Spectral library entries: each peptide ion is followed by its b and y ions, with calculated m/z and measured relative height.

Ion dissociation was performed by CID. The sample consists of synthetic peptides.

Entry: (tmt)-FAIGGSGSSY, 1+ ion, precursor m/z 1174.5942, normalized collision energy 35
377.239	33	b1
448.276	80	b2
500.199	1	y5
557.220	1	y6
561.360	100	b3
614.242	6	y7
618.381	46	b4
675.403	35	b5
727.326	8	y8
762.435	51	b6
798.363	9	y9
819.456	38	b7
906.488	82	b8
993.520	78	b9

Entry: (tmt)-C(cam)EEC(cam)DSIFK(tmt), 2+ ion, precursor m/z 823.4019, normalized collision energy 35
362.234	5	y4^2+
376.276	18	y1
390.201	10	b1
519.243	15	b2
523.344	30	y2
636.428	7	y3
648.286	19	b3
723.460	93	y4
808.317	6	b4
838.487	7	y5
923.344	100	b5
998.518	18	y6
1010.376	16	b6
1123.460	16	b7
1127.560	15	y7
1256.603	10	y8
1270.528	15	b8

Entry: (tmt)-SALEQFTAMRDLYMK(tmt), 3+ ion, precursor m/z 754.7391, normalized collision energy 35
317.202	7	b1
376.276	20	y1
388.239	9	b2
501.323	12	b3
507.316	18	y2
527.799	3	y6^2+
593.320	4	y7^2+
628.838	11	y8^2+
630.366	30	b4
670.380	24	y3
679.362	6	y9^2+
682.863	13	b10^2+
740.377	59	b11^2+
758.425	7	b5
783.464	26	y4
796.919	7	b12^2+
816.926	36	y11^2+
878.451	19	b13^2+
881.447	19	y12^2+
898.491	20	y5
905.493	12	b6
937.989	6	y13^2+
943.971	9	b14^2+
973.508	21	y14^2+
1006.541	7	b7
1054.592	100	y6
1077.578	6	b8
1208.618	4	b9
1479.746	2	b11

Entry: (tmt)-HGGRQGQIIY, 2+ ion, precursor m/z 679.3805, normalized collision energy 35
295.165	2	y2
367.229	13	b1
383.220	3	b5^2+
411.730	22	b6^2+
424.251	3	b2
467.759	59	y8^2+
475.760	66	b7^2+
481.272	3	b3
532.302	100	b8^2+
588.844	95	b9^2+
637.373	7	b4
721.388	1	y6
765.432	2	b5
822.453	3	b6
877.489	2	y7
934.510	10	y8
950.512	9	b7
991.532	47	y9
1063.596	10	b8
1176.680	2	b9

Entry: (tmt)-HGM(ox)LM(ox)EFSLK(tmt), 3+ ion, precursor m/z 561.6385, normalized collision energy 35
362.234	3	y4^2+
376.276	100	y1
424.251	7	b2
426.755	1	y5^2+
489.360	69	y2
571.286	8	b3
576.392	99	y3
597.778	42	b8^2+
654.320	26	b9^2+
658.843	3	y9^2+
684.370	15	b4
723.460	32	y4
831.405	7	b5
852.503	19	y5
960.448	4	b6

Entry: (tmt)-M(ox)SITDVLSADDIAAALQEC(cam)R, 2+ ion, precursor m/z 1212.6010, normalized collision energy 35
464.238	5	b2
577.322	11	b3
592.251	11	y4
705.335	16	y5
776.372	21	y6
793.396	42	b5
847.409	21	y7
892.465	26	b6
918.446	32	y8
1005.549	26	b7
1031.530	100	y9
1092.581	11	b8
1146.557	84	y10
1163.618	11	b9
1261.584	26	y11
1278.645	26	b10
1332.621	26	y12
1393.672	32	b11
1419.653	58	y13
1506.756	11	b12
1532.737	42	y14
1577.793	5	b13
1631.806	74	y15
1648.830	5	b14
1719.867	11	b15
1746.833	11	y16
1847.880	21	y17
1960.964	5	y18

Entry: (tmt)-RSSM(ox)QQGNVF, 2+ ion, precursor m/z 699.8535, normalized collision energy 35
265.155	4	y2
386.271	8	b1
418.218	3	b5^2+
436.219	4	y4
473.303	3	b2
482.248	9	b6^2+
510.758	8	b7^2+
560.335	8	b3
564.278	4	y5
567.780	59	b8^2+
617.314	100	b9^2+
692.336	6	y6
707.371	3	b4
835.429	3	b5
963.488	4	b6
1013.436	1	y9
1020.509	3	b7
1134.552	5	b8
1233.621	1	b9

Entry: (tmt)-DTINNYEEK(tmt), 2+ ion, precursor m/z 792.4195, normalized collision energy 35
345.197	72	b1
376.276	67	y1
446.245	58	b2
505.318	76	y2
513.259	4	y6^2+
559.329	47	b3
634.361	49	y3
673.372	58	b4
797.424	42	y4
911.467	52	y5
950.478	39	b6
1025.510	100	y6
1079.521	70	b7
1138.594	37	y7
1208.563	59	b8
1239.642	65	y8

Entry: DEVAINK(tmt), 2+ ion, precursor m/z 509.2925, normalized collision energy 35
245.077	14	b2
337.724	2	y4^2+
344.145	21	b3
376.276	25	y1
387.258	23	y5^2+
415.182	40	b4
451.779	2	y6^2+
490.319	100	y2
528.266	42	b5
603.403	35	y3
642.309	8	b6
674.440	32	y4
773.508	3	y5